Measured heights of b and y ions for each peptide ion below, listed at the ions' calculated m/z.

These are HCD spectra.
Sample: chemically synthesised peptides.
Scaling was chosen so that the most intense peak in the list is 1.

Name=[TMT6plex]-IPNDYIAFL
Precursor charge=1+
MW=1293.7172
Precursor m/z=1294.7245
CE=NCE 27
279.170, 0.010 y2
343.254, 1.000 b1
440.307, 0.030 b2
554.350, 0.080 b3
626.355, 0.010 y5
669.377, 0.960 b4
832.440, 0.450 b5
945.524, 0.760 b6
952.477, 0.690 y8
1016.561, 0.660 b7
1163.630, 0.530 b8

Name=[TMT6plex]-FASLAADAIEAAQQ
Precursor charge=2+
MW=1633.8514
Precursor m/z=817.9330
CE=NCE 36
147.076, 0.230 y1
275.135, 0.130 y2
346.172, 0.050 y3
377.239, 0.090 b1
417.209, 0.020 y4
448.276, 0.140 b2
535.308, 0.210 b3
648.392, 0.470 b4
719.429, 0.490 b5
790.466, 0.210 b6
905.493, 0.760 b7
976.530, 1.000 b8
1089.614, 0.200 b9
1218.657, 0.180 b10
1289.694, 0.080 b11
1360.731, 0.030 b12

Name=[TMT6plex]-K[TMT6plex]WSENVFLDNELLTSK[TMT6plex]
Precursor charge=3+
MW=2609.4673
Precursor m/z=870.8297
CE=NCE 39
294.218, 0.020 b1^2
376.276, 0.190 y1
387.257, 0.040 b2^2
430.773, 0.050 b3^2
463.308, 0.320 y2
495.295, 0.200 b4^2
552.316, 1.000 b5^2
564.355, 0.550 y3
587.428, 0.080 b1
601.850, 0.700 b6^2
675.385, 0.370 b7^2
677.440, 0.370 y4
731.927, 0.100 b8^2
773.507, 0.030 b2
789.440, 0.280 b9^2
790.524, 0.140 y5
846.461, 0.090 b10^2
860.539, 0.020 b3
910.983, 0.100 b11^2
919.566, 0.040 y6
989.582, 0.030 b4
1033.609, 0.040 y7
1103.625, 0.090 b5
1148.636, 0.050 y8
1202.693, 0.040 b6
1261.720, 0.020 y9
1349.762, 0.020 b7
1408.788, 0.010 y10

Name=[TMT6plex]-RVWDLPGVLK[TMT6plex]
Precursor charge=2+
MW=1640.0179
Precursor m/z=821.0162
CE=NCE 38
376.276, 0.428 y1
386.271, 0.224 b1
485.340, 0.041 b2
489.360, 0.204 y2
527.306, 0.020 b7^2
588.428, 0.041 y3
645.450, 0.061 y4
671.419, 0.061 b3
742.502, 0.367 y5
786.446, 1.000 b4
855.586, 0.408 y6
899.530, 0.082 b5
970.613, 0.020 y7
1053.604, 0.041 b7
1152.673, 0.041 b8
1156.693, 0.041 y8
1255.761, 0.041 y9
1265.757, 0.041 b9

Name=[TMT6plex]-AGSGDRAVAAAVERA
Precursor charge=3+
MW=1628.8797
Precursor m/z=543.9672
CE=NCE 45
246.156, 0.520 y2
301.207, 0.290 b1
358.229, 0.160 b2
375.199, 0.120 y3
387.209, 0.440 b6^2
422.727, 0.080 b7^2
445.261, 0.270 b3
474.267, 0.300 y4
502.282, 0.310 b4
507.296, 0.300 y10^2
507.780, 0.470 b9^2
543.299, 0.900 b10^2
545.304, 0.570 y5
564.810, 0.570 y11^2
578.817, 1.000 b11^2
616.341, 0.850 y6
617.309, 0.700 b5
628.351, 0.200 b12^2
665.347, 0.140 y14^2
687.378, 0.650 y7
692.873, 0.210 b13^2
786.447, 0.500 y8
857.484, 0.250 y9
1085.590, 0.030 b10
1128.612, 0.040 y11
1156.627, 0.050 b11

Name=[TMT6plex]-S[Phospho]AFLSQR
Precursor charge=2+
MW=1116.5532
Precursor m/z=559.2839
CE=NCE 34
175.119, 1.000 y1
303.178, 0.090 y2
390.210, 0.260 y3
397.169, 0.270 b1
503.294, 0.200 y4
615.274, 0.260 b3
650.362, 0.170 y5
721.399, 0.330 y6
728.358, 0.150 b4

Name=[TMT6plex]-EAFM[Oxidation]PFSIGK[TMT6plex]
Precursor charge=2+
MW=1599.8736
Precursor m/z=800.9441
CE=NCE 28
359.213, 0.520 b1
376.276, 0.210 y1
430.250, 0.490 b2
433.297, 0.580 y2
439.271, 0.030 y6^2
512.789, 0.020 y7^2
546.381, 0.210 y3
577.318, 0.560 b3
633.413, 0.250 y4
724.354, 0.600 b4
877.534, 1.000 y6
968.475, 0.060 b6
1024.570, 0.100 y7
1055.507, 0.040 b7
1168.591, 0.050 b8
1171.638, 0.050 y8
1225.612, 0.030 b9
1242.675, 0.070 y9

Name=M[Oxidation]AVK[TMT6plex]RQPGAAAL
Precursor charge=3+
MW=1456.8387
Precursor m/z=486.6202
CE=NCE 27
132.102, 0.260 y1
203.139, 0.170 y2
274.176, 0.010 y3
416.257, 0.010 b5^2
480.287, 0.050 b6^2
499.287, 0.010 y6
557.324, 0.040 b8^2
570.856, 0.010 y9^2
592.842, 0.310 b9^2
620.390, 0.030 y10^2
628.361, 1.000 b10^2
655.909, 0.010 y11^2
663.879, 0.930 b11^2

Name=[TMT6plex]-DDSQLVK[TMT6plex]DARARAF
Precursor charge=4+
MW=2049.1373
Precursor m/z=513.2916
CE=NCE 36
166.086, 0.010 y1
345.197, 0.020 b1
346.204, 1.000 y6^2
460.224, 0.080 b2
464.262, 0.030 y4
530.981, 0.050 y12^3
547.256, 0.030 b3
569.323, 0.020 y13^3
622.866, 0.030 b7^2
631.880, 0.010 y9^2
675.315, 0.050 b4
680.380, 0.620 b8^2
788.399, 0.020 b5

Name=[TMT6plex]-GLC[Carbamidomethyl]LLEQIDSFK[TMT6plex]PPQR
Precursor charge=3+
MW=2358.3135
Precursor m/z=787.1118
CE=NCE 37
175.119, 0.100 y1
287.192, 0.040 b1
400.230, 0.020 y3
400.276, 0.050 b2
427.774, 0.020 y5^2
497.283, 0.300 y4
501.308, 0.010 y6^2
544.824, 0.330 y7^2
560.306, 0.150 b3
602.338, 0.030 y8^2
658.880, 0.020 y9^2
673.390, 0.220 b4
722.909, 0.040 y10^2
786.474, 0.130 b5
787.430, 1.000 y11^2
843.972, 0.020 y12^2
854.541, 0.030 y5
915.517, 0.140 b6
932.026, 0.100 b12^2
980.553, 0.020 b13^2
1001.609, 0.030 y6
1043.576, 0.090 b7
1088.641, 0.080 y7
1093.108, 0.040 b15^2
1156.660, 0.020 b8
1203.668, 0.090 y8
1271.687, 0.080 b9
1316.752, 0.030 y9
1444.811, 0.020 y10
1573.854, 0.020 y11
1686.938, 0.010 y12

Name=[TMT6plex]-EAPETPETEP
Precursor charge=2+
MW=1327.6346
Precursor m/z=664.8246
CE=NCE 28
116.071, 0.330 y1
245.113, 0.030 y2
346.161, 0.020 y3
359.213, 0.020 b1
430.250, 0.090 b2
572.256, 0.050 y5
656.345, 0.190 b4
757.393, 1.000 b5
983.488, 0.140 b7
1084.536, 0.070 b8
1213.579, 0.170 b9

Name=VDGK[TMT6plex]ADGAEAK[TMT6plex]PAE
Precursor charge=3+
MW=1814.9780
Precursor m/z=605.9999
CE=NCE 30
148.060, 0.050 y1
215.103, 0.040 b2
219.098, 0.040 y2
315.195, 0.030 b4^2
316.150, 0.550 y3
408.227, 0.040 b6^2
472.256, 0.030 b8^2
472.766, 0.020 y7^2
501.277, 0.180 y8^2
536.777, 0.050 b9^2
629.382, 0.080 b4
673.408, 0.160 y4
700.419, 0.050 b5
744.445, 0.150 y5
750.925, 1.000 b11^2
801.449, 0.070 y12^2
815.446, 0.030 b6
858.962, 0.040 y13^2
873.488, 0.100 y6
944.525, 0.030 y7
1001.547, 0.030 y8

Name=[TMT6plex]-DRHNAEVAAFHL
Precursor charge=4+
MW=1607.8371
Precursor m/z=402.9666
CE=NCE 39
132.102, 0.030 y1
244.137, 0.020 y4^2
251.153, 0.190 b2^2
251.472, 0.100 b4^3
269.161, 0.620 y2
275.151, 0.040 b5^3
318.165, 0.030 b6^3
319.682, 0.170 b3^2
345.197, 0.140 b1
376.704, 0.630 b4^2
412.222, 0.360 b5^2
416.229, 0.120 y3
476.744, 1.000 b6^2
487.266, 0.110 y4
501.298, 0.090 b2
526.278, 0.100 b7^2
558.303, 0.080 y5
561.796, 0.020 b8^2
752.400, 0.010 b4
823.437, 0.020 b5
952.480, 0.030 b6

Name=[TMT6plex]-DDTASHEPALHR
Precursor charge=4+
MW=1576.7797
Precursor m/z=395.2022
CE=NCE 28
156.593, 0.210 y2^2
175.119, 0.380 y1
213.135, 0.100 y3^2
287.156, 0.230 y7^3
297.180, 0.170 y5^2
312.178, 0.910 y2
316.167, 0.200 y8^3
339.846, 0.050 y9^3
345.197, 0.220 b1
373.528, 0.090 y10^3
425.262, 0.470 y3
428.704, 0.300 b6^2
430.230, 0.290 y7^2
460.224, 0.890 b2
473.746, 0.340 y8^2
493.225, 1.000 b7^2
496.299, 0.140 y4
509.265, 0.140 y9^2
541.751, 0.430 b8^2
559.789, 0.030 y10^2
561.272, 0.660 b3
577.270, 0.430 b9^2
593.352, 1.000 y5
632.309, 0.300 b4
633.812, 0.030 b10^2
702.341, 0.030 b11^2
719.341, 0.240 b5
722.394, 0.280 y6
856.400, 0.030 b6
985.442, 0.020 b7